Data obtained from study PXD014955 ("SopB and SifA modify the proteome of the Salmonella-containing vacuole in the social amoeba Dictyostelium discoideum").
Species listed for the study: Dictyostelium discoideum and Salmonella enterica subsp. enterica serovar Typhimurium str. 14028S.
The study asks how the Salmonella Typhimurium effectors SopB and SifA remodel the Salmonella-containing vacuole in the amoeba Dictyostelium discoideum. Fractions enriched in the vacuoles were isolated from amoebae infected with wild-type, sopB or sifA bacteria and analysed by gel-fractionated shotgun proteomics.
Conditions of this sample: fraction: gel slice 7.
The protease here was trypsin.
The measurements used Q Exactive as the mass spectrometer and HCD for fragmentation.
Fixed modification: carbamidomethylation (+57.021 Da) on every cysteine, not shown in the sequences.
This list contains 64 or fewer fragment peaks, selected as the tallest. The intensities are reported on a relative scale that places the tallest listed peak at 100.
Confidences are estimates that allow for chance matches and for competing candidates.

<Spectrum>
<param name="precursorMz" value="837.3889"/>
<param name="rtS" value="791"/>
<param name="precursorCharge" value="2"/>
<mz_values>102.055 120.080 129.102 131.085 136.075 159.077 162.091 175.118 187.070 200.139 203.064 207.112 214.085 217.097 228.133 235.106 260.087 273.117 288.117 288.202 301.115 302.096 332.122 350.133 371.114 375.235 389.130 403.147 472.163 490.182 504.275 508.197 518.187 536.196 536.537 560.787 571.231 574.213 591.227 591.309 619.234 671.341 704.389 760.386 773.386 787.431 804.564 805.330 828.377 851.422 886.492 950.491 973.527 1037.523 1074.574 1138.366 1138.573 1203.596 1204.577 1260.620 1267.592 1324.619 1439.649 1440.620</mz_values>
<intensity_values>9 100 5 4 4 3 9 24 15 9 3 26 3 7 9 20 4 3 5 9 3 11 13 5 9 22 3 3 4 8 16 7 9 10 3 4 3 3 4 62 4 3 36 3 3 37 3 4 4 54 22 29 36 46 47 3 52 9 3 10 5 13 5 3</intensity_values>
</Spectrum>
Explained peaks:
175.12 → y1
288.20 → y2
375.24 → y3
504.28 → y4
591.31 → y5
704.39 → y6
851.42 → y7
950.49 → y8
1037.52 → y9
1138.57 → y10
1324.62 → y12
1439.65 → y13
235.11 → b2
350.13 → b3
536.20 → b5
787.43 → y7-CH4SO
886.49 → y8-CH4SO
973.53 → y9-CH4SO
1074.57 → y10-CH4SO
560.79 → y10-H2O^2+
217.10 → b2-H2O
332.12 → b3-H2O
518.19 → b5-H2O
619.23 → b6-H2O
805.33 → b8-H2O
207.11 → a2
508.20 → a5
828.38 → precursor-H2O^2+
159.08 → internal GE-CO
187.07 → internal GE
203.06 → internal SN[+0.9840]
260.09 → internal SN[+0.9840]G
288.12 → internal GET
302.10 → internal N[+0.9840]GE
389.13 → internal SN[+0.9840]GE
403.15 → internal N[+0.9840]GET
102.06 → imm(E)
120.08 → imm(F)
Candidates:
1. FSN[+0.9840]GETSVM[+15.9949]ISESIR (99%)
Precursor error: +1.1 ppm
Explained intensity: 86%
Organism: Dictyostelium discoideum
Precursor neutral mass: 1672.763 Da
Residues whose order the peaks leave open: F1-S2, G4-E5